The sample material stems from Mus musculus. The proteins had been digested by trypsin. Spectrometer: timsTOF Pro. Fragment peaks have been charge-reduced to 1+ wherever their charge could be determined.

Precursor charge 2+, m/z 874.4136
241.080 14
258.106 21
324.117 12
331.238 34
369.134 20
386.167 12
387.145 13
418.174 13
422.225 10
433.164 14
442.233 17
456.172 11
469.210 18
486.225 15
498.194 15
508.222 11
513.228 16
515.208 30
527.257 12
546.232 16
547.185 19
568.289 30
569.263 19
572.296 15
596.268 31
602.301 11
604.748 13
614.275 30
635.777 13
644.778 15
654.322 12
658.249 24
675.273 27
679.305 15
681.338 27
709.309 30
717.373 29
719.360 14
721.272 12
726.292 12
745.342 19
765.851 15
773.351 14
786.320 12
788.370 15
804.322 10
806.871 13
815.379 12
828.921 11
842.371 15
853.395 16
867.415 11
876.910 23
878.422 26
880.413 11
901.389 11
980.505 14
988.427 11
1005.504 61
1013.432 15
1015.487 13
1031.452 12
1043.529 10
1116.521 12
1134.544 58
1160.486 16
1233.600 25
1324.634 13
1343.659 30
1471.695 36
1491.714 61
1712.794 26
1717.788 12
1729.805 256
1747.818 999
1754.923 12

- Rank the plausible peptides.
  EQEQVEKC[Carbamidomethyl]EQELAK
ID confidence: 99%
Could also be: -

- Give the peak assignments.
  241.080	b2-NH3
258.106	b2
331.238	y3
369.134	b3-H2O
386.167	QEQ internal
387.145	b3
418.174	EKC[Carbamidomethyl] internal
515.208	b4
546.232	KC[Carbamidomethyl]EQ internal
596.268	b5-H2O
614.275	b5
635.777	b10-H2O²⁺
644.778	b10²⁺
681.338	y11²⁺
709.309	b11²⁺
717.373	y6
726.292	b6-NH3
765.851	b12²⁺
853.395	b7-H2O
1005.504	y8
1013.432	b8-H2O
1031.452	b8
1116.521	y9-H2O
1134.544	y9
1160.486	b9
1233.600	y10
1343.659	y11-H2O
1747.818	precursor

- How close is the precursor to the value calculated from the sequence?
  Computed m/z 874.4120, giving +1.8 ppm error.